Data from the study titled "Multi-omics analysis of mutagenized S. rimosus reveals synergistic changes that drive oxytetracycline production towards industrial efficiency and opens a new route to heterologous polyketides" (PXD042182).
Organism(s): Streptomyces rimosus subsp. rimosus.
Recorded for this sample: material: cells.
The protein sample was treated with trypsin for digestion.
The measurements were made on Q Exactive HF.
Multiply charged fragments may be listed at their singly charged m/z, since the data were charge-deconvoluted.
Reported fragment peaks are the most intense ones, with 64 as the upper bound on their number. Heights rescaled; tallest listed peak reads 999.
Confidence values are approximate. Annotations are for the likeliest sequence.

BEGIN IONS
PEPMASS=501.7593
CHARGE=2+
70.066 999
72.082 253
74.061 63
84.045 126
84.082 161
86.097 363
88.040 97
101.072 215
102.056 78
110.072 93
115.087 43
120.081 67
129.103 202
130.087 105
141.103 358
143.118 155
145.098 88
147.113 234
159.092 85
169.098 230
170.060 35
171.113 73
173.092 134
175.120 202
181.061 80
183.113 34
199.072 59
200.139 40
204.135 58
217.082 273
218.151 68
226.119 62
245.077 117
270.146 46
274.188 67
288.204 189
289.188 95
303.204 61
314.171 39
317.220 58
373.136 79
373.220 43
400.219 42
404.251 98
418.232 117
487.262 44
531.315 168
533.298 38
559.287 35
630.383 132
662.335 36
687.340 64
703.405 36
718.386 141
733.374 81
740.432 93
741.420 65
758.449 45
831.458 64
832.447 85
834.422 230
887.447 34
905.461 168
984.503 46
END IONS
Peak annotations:
| m/z | ion |
|---|---|
| 72.082 | immonium V |
| 84.045 | immonium E-H2O |
| 84.082 | immonium K-NH3 |
| 86.097 | immonium L/I |
| 88.040 | a1 |
| 101.072 | immonium Q |
| 102.056 | immonium E |
| 129.103 | y1-H2O |
| 130.087 | y1-NH3 |
| 147.113 | y1 |
| 200.139 | y2-H2O |
| 217.082 | a2 |
| 218.151 | y2 |
| 245.077 | b2 |
| 289.188 | y3 |
| 314.171 | int IEA |
| 373.136 | b3 |
| 400.219 | y4-H2O |
| 418.232 | y4 |
| 531.315 | y5 |
| 630.383 | y6 |
| 740.432 | y7-H2O |
| 741.420 | y7-NH3 |
| 758.449 | y7 |
Matches:
  DEQVIEAAK: secure
Formula: C42H71N11O17 | Monoisotopic mass: 1001.5029 Da | Precursor mass error: +1.1 ppm | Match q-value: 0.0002 | Protein match: Bifunctional purine biosynthesis protein PurH (purH, A0ABY3Z526) | Protein positions: 503-511 | Precursor neutral mass: 1001.504 Da | Order not shown by the fragments: D1-E2